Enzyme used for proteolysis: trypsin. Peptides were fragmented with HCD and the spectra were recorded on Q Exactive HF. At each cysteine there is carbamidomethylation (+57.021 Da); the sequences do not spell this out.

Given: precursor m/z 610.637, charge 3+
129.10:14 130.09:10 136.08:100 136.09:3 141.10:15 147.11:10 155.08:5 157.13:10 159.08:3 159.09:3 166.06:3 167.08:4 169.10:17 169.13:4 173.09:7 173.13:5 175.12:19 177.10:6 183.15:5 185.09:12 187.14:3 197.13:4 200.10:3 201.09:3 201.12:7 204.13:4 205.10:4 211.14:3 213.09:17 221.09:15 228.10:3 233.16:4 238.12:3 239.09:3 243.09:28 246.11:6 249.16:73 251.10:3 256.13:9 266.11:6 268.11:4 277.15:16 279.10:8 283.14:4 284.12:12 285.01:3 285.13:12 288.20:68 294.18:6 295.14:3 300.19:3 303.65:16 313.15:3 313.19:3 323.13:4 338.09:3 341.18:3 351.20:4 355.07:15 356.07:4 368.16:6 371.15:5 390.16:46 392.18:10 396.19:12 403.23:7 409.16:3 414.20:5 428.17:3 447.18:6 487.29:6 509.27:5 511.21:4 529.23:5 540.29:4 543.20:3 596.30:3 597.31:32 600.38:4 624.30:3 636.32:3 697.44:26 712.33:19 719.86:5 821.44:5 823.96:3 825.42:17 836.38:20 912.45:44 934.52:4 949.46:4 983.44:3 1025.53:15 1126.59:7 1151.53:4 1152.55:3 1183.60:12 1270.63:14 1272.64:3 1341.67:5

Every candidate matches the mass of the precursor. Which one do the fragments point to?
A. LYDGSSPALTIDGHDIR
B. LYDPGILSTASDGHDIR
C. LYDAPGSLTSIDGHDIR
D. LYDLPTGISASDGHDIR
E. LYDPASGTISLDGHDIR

Answer: E (LYDPASGTISLDGHDIR). b and y ion matches: 10 for A, 10 for B, 13 for C, 9 for D and 16 for E.

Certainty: confident
Ions assigned: 136.08 -> imm. Y, 141.10 -> internal-PA-CO, 159.08 -> internal-AS, 169.10 -> internal-PA, 173.13 -> internal-IS-CO, 175.12 -> y1, 185.09 -> internal-DP-CO, 201.12 -> internal-IS, 213.09 -> internal-DP, 228.10 -> internal-SGT-H2O, 238.12 -> internal-PAS-H2O, 246.11 -> internal-SGT, 249.16 -> a2, 251.10 -> internal-YD-CO, 256.13 -> internal-PAS, 277.15 -> b2, 279.10 -> internal-YD, 284.12 -> internal-DPA, 288.20 -> y2, 313.15 -> internal-PASG, 371.15 -> internal-DPAS, 392.18 -> b3, 403.23 -> y3, 414.20 -> internal-PASGT, 447.18 -> internal-YDPA, 540.29 -> y4, 597.31 -> y5, 712.33 -> y6, 719.86 -> y14++, 825.42 -> y7, 912.45 -> y8, 1025.53 -> y9, 1126.59 -> y10, 1183.60 -> y11, 1270.63 -> y12, 1341.67 -> y13